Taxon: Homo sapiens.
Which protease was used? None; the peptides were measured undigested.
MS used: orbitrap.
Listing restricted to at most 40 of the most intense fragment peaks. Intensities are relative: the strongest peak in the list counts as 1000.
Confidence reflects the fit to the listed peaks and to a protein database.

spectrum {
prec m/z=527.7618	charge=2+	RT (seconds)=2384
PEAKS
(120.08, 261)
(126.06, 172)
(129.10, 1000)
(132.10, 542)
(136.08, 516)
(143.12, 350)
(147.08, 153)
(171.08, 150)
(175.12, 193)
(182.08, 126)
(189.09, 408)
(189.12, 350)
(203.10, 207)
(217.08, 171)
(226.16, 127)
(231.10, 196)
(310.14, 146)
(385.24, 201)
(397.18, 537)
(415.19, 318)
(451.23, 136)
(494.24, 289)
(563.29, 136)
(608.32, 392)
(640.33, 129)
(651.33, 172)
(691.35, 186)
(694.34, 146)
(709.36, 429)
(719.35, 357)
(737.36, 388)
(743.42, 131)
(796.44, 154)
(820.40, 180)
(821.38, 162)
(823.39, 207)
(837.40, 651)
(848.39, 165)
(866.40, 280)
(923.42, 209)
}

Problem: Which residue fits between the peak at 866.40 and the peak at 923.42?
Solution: The peaks are 57.02 apart, matching glycine (G) with residue mass 57.02.

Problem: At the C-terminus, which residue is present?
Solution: It is leucine or isoleucine (L/I).

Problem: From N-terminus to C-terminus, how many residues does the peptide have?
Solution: The peptide is 9 residues long.

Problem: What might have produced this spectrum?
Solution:
- EERPPQEGL (confident)

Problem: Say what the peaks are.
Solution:
132.10	y1+
397.18	b3-H2O+
709.36	a6+
737.36	b6+
719.35	b6-H2O+
189.12	y2+
415.19	b3+
494.24	b4-H2O+
866.40	b7+
923.42	b8+
231.10	a2+
848.39	b7-H2O+
796.44	y7+
640.33	y6+

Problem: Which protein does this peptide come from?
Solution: Transcription elongation factor A protein-like 1 (TCEAL1, Q15170), residues 65 to 73.

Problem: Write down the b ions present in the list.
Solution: b3, b6, b7 and b8.

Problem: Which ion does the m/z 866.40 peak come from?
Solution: Assignment for m/z 866.40: b7+, i.e. the first 7 residues (EERPPQE), charge 1+.